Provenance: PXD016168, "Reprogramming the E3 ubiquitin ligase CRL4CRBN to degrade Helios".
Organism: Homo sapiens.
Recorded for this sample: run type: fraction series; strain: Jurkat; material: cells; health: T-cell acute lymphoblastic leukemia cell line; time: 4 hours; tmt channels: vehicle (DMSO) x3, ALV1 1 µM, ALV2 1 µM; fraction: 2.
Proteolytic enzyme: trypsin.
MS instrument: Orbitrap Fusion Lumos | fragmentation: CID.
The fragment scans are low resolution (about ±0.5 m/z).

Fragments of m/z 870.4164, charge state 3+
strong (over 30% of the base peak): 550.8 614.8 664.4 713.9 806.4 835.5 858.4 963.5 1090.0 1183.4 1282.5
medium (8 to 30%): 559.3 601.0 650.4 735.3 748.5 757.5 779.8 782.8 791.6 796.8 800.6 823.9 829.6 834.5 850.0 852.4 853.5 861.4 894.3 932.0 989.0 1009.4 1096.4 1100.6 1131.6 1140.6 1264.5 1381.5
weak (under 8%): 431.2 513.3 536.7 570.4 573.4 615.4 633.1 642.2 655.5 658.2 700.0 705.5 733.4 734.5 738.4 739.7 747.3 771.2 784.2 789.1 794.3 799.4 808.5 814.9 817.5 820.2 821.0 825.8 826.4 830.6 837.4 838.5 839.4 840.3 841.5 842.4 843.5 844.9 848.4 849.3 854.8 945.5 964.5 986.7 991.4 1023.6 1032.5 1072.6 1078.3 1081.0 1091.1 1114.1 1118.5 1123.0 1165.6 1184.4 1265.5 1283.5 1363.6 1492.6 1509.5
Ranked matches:
* (+229.16)-GILGYTEHQVVSSDFNSDTHSS: confident, 99%
Mods: a TMT 6/10/11-plex tag on the N-terminus
Chemical formula: C109[13C]4H170N29[15N]O41
Mass error: +1.1 ppm
Intensity explained: 68%
Species: Homo sapiens
Precursor neutral mass: 2608.227 Da
Stretches of unproven order: G1-L3
Peak annotations: 431.2 = y4, 747.3 = y7, 894.3 = y8, 1009.4 = y9, 1096.4 = y10, 1183.4 = y11, 1282.5 = y12, 1381.5 = y13, 1509.5 = y14, 823.9 = y15 2+, 513.3 = b3, 570.4 = b4, 733.4 = b5, 834.5 = b6, 963.5 = b7, 1100.6 = b8, 550.8 = b8 2+, 614.8 = b9 2+, 664.4 = b10 2+, 713.9 = b11 2+, 757.5 = b12 2+, 858.4 = b14 2+, 932.0 = b15 2+, 989.0 = b16 2+, 1032.5 = b17 2+, 1090.0 = b18 2+, 1140.6 = b19 2+, 806.4 = b20 3+, 835.5 = b21 3+, 991.4 = y9-H2O, 1078.3 = y10-H2O, 1264.5 = y12-H2O, 1363.6 = y13-H2O, 1492.6 = y14-NH3, 945.5 = b7-H2O, 748.5 = b12-H2O 2+, 1131.6 = b19-H2O 2+, 734.5 = b5 iso1, 964.5 = b7 iso1, 1184.4 = y11 iso1, 1283.5 = y12 iso1